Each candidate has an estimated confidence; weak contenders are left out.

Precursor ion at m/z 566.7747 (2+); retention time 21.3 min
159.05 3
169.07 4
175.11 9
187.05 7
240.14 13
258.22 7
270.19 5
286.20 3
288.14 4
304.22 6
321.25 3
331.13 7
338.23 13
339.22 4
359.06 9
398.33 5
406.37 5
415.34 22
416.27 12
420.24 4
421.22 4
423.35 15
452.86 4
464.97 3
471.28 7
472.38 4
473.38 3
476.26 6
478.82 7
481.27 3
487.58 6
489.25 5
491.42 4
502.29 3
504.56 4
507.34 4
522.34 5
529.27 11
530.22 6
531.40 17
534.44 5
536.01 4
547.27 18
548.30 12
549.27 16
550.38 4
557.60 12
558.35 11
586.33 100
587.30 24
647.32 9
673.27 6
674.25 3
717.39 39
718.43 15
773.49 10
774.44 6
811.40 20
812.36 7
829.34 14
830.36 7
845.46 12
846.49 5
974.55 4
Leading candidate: ASEKMPGQER
Certainty: confident, 99%
Other candidates: -
PTMs: none | Elemental formula: C45H77N15O17S | Matched intensity: 61% | Bond coverage: 8 of 9 | Observed mass: 1131.535 Da | Stretches of unproven order: G7-Q8
Peak identities:
y5	586.33
y6	717.39
y5 isotope	587.30
b8^2 or y3-17	415.34
b8-18	811.40
b5	547.27
y9^2	531.40
y6 isotope	718.43
y7^2	423.35
b8	829.34
y7	845.46
b4	416.27
b5-18	529.27
y1	175.11
b8 isotope	830.36
y4-18	471.28
y2	304.22
y7 isotope	846.49
b4-18	398.33
y4	489.25
b3-18	270.19
b3	288.14
y8	974.55
b2	159.05
y2-18	286.20

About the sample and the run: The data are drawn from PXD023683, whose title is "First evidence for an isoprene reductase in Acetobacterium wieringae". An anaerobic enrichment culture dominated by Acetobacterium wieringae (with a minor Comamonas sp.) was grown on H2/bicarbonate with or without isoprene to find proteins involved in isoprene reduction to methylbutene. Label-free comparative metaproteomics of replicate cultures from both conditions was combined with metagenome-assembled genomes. Sample details: organism: enrichment culture (Acetobacterium wieringae and Comamonas sp.); material: cells; medium: H2/bicarbonate minimal medium; treatment: isoprene; time: 10 days. The protease here was trypsin. Mass spectrometer: Orbitrap Fusion Lumos. Fragmentation method: HCD. Fragment m/z values are accurate only to about 0.5.